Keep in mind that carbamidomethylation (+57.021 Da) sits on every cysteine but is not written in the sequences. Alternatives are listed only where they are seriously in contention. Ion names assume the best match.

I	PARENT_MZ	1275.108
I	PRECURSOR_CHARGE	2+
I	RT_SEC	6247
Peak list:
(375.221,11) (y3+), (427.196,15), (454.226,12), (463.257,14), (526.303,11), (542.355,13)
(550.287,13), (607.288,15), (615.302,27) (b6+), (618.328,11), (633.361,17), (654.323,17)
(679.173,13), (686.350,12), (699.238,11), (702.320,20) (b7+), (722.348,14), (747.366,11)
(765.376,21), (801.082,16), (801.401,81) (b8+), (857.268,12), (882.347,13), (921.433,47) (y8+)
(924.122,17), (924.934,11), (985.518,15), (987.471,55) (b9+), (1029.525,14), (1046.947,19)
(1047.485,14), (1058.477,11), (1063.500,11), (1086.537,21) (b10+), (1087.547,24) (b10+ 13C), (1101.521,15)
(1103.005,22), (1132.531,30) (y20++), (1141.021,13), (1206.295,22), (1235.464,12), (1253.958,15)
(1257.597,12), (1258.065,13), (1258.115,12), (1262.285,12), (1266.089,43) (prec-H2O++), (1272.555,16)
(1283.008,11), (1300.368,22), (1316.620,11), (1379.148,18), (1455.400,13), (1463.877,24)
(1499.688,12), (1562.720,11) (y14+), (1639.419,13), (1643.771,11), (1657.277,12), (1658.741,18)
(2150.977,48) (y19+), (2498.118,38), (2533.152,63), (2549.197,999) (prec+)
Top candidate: GDIITDSVWVDVNDVCEGTVEVK
Chance of being right: 90%
Mods: only the fixed ones
Share of listed intensity explained: 64%
Bonds covered: 9 of 22
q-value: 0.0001
Precursor neutral mass: 2548.201 Da

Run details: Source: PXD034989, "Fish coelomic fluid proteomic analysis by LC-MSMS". Digested with trypsin. Data were collected on timsTOF Pro.